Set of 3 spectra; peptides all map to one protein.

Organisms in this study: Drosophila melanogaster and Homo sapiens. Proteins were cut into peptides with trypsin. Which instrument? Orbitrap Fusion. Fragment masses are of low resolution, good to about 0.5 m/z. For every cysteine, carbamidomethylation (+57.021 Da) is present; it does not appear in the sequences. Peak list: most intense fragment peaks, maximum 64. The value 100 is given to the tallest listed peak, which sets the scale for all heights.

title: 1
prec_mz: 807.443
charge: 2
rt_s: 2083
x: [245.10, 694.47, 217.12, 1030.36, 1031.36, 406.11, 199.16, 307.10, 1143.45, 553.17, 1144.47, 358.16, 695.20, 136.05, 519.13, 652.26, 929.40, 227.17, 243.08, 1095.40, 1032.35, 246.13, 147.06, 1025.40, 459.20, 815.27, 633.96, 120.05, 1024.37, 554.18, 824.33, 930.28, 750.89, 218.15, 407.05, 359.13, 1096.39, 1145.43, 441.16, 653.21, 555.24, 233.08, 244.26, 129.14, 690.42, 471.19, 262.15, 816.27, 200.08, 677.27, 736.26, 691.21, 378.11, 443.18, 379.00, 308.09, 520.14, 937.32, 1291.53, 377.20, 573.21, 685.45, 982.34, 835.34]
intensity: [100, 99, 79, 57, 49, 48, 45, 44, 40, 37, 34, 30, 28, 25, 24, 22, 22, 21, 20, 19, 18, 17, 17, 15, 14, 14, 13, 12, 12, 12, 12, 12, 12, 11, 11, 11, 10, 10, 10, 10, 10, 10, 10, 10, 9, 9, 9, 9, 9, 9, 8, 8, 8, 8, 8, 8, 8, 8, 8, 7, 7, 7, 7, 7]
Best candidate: LLPFITNYVFVCK, high, 99%
Fragment matches: 120.05 (Imm-F); 136.05 (Imm-Y); 147.06 (y1); 199.16 (a2); 227.17 (b2); 307.10 (y2); 406.11 (y3); 407.05 (y3+i); 443.18 (a4); 471.19 (b4); 553.17 (y4); 554.18 (y4+i); 652.26 (y5); 653.21 (y5+i); 694.47 (y11²⁺); 750.89 (y12²⁺); 815.27 (y6); 816.27 (y6+i); 929.40 (y7); 930.28 (y7+i); 1030.36 (y8); 1143.45 (y9); 1144.47 (y9+i)

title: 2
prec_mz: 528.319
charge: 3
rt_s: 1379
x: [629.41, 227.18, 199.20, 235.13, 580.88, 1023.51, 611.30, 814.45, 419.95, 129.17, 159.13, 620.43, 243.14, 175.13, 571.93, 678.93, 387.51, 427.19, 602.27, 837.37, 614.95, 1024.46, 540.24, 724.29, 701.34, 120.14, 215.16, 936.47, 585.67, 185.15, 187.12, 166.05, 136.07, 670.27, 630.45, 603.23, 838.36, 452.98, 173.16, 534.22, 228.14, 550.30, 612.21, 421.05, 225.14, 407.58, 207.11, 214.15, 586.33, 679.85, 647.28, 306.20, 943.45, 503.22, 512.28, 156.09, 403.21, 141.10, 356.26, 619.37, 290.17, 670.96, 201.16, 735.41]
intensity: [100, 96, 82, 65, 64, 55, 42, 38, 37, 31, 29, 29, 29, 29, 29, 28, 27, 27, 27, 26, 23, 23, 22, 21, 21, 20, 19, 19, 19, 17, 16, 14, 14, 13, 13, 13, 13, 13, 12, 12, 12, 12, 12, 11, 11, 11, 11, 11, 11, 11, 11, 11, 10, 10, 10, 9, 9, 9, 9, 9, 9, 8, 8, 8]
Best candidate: ILVPHSVLLALHDR, high, 99%
Fragment matches: 175.13 (y1); 199.20 (a2); 214.15 (y3²⁺); 227.18 (b2); 290.17 (y2); 306.20 (y5²⁺); 427.19 (y3); 512.28 (y9²⁺); 540.24 (y4); 580.88 (y10²⁺); 611.30 (y5); 612.21 (y5+i); 619.37 (a6); 629.41 (y11²⁺); 647.28 (b6 or b12²⁺); 678.93 (y12²⁺); 724.29 (y6); 735.41 (y13²⁺); 837.37 (y7); 838.36 (y7+i); 936.47 (y8); 1023.51 (y9); 1024.46 (y9+i)

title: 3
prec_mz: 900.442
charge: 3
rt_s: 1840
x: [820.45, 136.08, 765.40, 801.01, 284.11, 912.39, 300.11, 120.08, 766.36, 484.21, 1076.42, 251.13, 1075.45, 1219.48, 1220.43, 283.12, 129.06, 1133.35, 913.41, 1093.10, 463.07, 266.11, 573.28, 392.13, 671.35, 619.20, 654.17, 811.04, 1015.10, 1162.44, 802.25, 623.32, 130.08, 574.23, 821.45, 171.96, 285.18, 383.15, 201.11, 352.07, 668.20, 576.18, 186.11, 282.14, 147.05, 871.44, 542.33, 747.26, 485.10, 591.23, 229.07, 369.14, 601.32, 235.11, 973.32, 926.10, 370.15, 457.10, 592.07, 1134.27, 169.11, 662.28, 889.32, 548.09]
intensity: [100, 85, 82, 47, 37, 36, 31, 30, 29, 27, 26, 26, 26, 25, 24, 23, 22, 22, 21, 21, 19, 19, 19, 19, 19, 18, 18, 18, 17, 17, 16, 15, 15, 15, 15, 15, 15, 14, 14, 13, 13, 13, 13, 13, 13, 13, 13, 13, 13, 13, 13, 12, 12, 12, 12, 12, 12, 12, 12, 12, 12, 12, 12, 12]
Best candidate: NGQSQGVAFEDIYAGSYFPAISIHK, high, 99%
Fragment matches: 120.08 (Imm-F); 129.06 (y1-H2O); 136.08 (Imm-Y); 147.05 (y1); 171.96 (b2); 266.11 (y2-H2O); 282.14 (b3-H2O); 283.12 (b3-NH3); 284.11 (y2); 300.11 (b3); 369.14 (b4-H2O); 383.15 (y7²⁺); 484.21 (y4); 654.17 (b7-NH3); 668.20 (y6); 671.35 (b7); 765.40 (y7); 766.36 (y7+i); 801.01 (y22³⁺); 889.32 (b9); 912.39 (y8); 913.41 (y8+i); 1015.10 (y18²⁺); 1075.45 (y9); 1093.10 (y20²⁺); 1133.35 (b11); 1134.27 (b11+i); 1162.44 (y10); 1219.48 (y11)

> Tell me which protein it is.
Set1/Ash2 histone methyltransferase complex subunit ASH2 (ash2, Q94545, Drosophila melanogaster).

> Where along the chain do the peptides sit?
LLPFITNYVFVCK (73-85), ILVPHSVLLALHDR (303-316), NGQSQGVAFEDIYAGSYFPAISIHK (473-497).

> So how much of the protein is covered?
Coverage by residue: 52 of 556 (9%).